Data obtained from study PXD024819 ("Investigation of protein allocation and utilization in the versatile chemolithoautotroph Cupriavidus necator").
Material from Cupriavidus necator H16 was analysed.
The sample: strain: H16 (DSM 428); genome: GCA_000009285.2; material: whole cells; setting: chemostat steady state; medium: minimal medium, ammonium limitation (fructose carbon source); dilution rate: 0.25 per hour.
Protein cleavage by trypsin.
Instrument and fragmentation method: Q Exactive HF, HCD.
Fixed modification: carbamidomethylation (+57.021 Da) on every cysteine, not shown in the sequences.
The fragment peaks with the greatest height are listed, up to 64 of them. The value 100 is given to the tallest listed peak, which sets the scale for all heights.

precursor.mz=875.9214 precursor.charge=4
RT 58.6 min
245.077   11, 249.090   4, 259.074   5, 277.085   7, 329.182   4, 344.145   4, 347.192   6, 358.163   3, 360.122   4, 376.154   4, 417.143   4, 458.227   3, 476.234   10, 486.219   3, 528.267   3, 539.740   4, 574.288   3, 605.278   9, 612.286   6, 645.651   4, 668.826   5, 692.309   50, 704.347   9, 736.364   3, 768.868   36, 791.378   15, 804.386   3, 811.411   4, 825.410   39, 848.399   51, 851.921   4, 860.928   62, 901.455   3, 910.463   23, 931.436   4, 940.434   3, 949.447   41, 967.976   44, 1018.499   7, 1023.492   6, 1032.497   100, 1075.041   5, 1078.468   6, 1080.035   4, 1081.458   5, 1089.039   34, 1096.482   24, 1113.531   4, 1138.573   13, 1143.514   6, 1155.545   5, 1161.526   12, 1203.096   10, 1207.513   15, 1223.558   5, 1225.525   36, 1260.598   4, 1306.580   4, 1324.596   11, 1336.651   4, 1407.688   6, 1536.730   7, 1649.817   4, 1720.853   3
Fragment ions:
| m/z | ion |
|---|---|
| 245.077 | internal DE |
| 249.090 | internal M(+15.99)T |
| 259.074 | internal EM(+15.99)-H2O |
| 277.085 | internal EM(+15.99) |
| 329.182 | y3-H2O |
| 344.145 | internal DDL |
| 347.192 | y3 |
| 358.163 | internal DEL |
| 376.154 | internal VEM(+15.99) |
| 458.227 | y4-H2O |
| 476.234 | y4 |
| 486.219 | b5 |
| 539.740 | y10-H2O(2+) |
| 574.288 | b16(3+) |
| 605.278 | y5 |
| 612.286 | b11(2+) |
| 645.651 | b18(3+) |
| 668.826 | b12(2+) |
| 692.309 | y6 |
| 704.347 | b13(2+) |
| 736.364 | b7 |
| 768.868 | b14(2+) |
| 791.378 | y7 |
| 825.410 | b15(2+) |
| 848.399 | y8 |
| 851.921 | b16-H2O(2+) |
| 860.928 | b16(2+) |
| 901.455 | b17-H2O(2+) |
| 910.463 | b17(2+) |
| 931.436 | y9-H2O |
| 949.447 | y9 |
| 967.976 | b18(2+) |
| 1023.492 | b19-H2O(2+) |
| 1032.497 | b19(2+) |
| 1078.468 | y10-H2O |
| 1080.035 | b20-H2O(2+) |
| 1089.039 | b20(2+) |
| 1096.482 | y10 |
| 1138.573 | b21(2+) |
| 1161.526 | y11-CH4SO |
| 1203.096 | b22(2+) |
| 1207.513 | y11-H2O |
| 1223.558 | b11 |
| 1225.525 | y11 |
| 1260.598 | y12-CH4SO |
| 1306.580 | y12-H2O |
| 1324.596 | y12 |
| 1336.651 | b12 |
| 1407.688 | b13 |
| 1536.730 | b14 |
| 1649.817 | b15 |
| 1720.853 | b16 |
Peptide matches:
* LAEGDIHTRDDLAELAVDELVEM(+15.99)TGVSEEEAK: near certain
PTMs: oxidation on M23 | Formula: C146H238N38O59S | Theoretical neutral mass: 3499.6512 Da | Mass error: +1.5 ppm | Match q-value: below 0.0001 | Source protein: Transcription termination/antitermination protein NusA (nusA, Q0K9B8)